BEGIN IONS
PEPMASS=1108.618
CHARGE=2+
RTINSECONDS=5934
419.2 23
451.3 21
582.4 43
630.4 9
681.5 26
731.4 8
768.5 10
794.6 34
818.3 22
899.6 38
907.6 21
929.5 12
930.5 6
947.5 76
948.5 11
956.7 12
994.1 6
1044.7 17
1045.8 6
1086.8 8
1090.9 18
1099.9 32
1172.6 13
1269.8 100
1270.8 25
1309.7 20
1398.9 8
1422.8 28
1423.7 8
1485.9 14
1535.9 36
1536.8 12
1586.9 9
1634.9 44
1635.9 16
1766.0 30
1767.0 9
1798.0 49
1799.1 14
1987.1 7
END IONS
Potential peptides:
  (+304.21)-NPNTSEPQHLLVMK(+304.21) (99%)
Modifications: a TMTpro tag on the N-terminus and a TMTpro tag on K14
Calculated mass: 2215.2280 Da
Bond coverage: 11 of 13
Source protein: Sodium/potassium-transporting ATPase subunit alpha-1 (ATP1A1, P05023)
Protein positions: 495-508
Taxon: Homo sapiens
Neutral mass: 2215.221 Da
Residues the ladder does not order: P2-N3, P7-Q8
Identified fragments: 1269.8: y8 | 947.5: b6 | 1798.0: y13 | 1634.9: b12 | 582.4: y2 | 899.6: y13^2+ | 1535.9: b11 | 794.6: y4 | 1099.9: p-H2O^2+ | 1766.0: b13 | 1422.8: b10 | 681.5: y3 | 1270.8: y8 M+1 | 419.2: b1 | 818.3: b12^2+ | 907.6: y5 | 451.3: y1 | 1309.7: b9 | 1044.7: y6 | 1635.9: b12 M+1 | 1799.1: y13 M+1 | 1485.9: y10 | 1172.6: b8 | 929.5: b6-H2O | 1536.8: b11 M+1 | 948.5: b6 M+1 | 768.5: b11^2+ | 630.4: b3 | 1586.9: y11 | 1767.0: b13 M+1 | 731.4: b4 | 1398.9: y9 | 1423.7: b10 M+1 | 1045.8: y6 M+1

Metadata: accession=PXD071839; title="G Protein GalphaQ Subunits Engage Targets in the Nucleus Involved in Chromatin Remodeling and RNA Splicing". The material is from Homo sapiens. Conditions of this sample: strain: HEK293A; material: cells; extract: streptavidin pulldown of biotinylated proteins; multiplexed conditions: Galphaq(Q209L)-TurboID, Galphaq(wild type)-TurboID, TurboID-CaaX control. Protease used: trypsin. For these measurements the instrument was Orbitrap Fusion and fragmentation was done by CID. The fragment scans are low resolution (about ±0.5 m/z).